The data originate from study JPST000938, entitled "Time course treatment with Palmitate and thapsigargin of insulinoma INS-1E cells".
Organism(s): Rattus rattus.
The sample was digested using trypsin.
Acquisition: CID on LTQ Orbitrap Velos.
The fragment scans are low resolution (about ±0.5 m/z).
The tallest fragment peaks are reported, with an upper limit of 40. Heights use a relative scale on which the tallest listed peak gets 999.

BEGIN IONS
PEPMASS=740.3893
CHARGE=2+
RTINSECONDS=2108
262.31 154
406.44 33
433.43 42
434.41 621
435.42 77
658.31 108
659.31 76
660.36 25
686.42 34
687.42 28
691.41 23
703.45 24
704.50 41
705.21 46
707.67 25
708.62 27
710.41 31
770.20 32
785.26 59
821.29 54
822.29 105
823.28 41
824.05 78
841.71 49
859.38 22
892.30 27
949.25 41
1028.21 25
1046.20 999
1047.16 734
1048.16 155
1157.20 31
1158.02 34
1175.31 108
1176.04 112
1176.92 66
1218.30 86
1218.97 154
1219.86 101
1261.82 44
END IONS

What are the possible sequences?
[+304.2054]-EPGAYPALDSR 0.99

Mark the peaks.
- y(2), 262.31
- y(6), 658.31
- y(7), 821.29
- y(8), 892.30
- y(9), 949.25
- y(10), 1046.20
- b(1), 434.41
- b(5), 822.29
- b(9), 1218.30
- b(1) isotope, 435.42
- b(5) isotope, 823.28
- y(10) isotope, 1047.16

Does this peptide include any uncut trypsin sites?
None.

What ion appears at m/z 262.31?
m/z 262.31 represents y(2), namely the last 2 residues (SR), charge 1+.